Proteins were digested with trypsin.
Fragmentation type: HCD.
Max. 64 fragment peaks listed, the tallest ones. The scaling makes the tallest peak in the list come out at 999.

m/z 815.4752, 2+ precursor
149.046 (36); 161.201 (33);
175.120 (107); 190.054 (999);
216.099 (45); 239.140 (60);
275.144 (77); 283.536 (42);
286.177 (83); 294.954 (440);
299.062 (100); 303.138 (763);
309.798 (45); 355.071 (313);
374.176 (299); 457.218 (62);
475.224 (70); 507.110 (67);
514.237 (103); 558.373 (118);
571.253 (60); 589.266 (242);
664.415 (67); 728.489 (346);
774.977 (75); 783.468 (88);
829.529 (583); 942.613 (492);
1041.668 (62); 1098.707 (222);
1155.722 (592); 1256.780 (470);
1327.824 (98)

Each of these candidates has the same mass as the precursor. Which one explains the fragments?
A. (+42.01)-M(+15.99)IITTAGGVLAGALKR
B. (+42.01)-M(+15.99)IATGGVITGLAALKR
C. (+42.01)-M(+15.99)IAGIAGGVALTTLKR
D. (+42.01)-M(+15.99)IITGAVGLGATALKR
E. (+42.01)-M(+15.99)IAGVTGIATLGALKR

Selected: B, (+42.01)-M(+15.99)IATGGVITGLAALKR.

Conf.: secure
Matched peaks:
y1: 175.120
b1: 190.054
int TGG: 216.099
b2-CH4SO: 239.140
a2: 275.144
int IAT: 286.177
b2: 303.138
b3: 374.176
b4-H2O: 457.218
b4: 475.224
b5-H2O: 514.237
y5: 558.373
b6-H2O: 571.253
b6: 589.266
y14++: 664.415
y7: 728.489
y8: 829.529
y9: 942.613
y10: 1041.668
y11: 1098.707
y12: 1155.722
y13: 1256.780
y14: 1327.824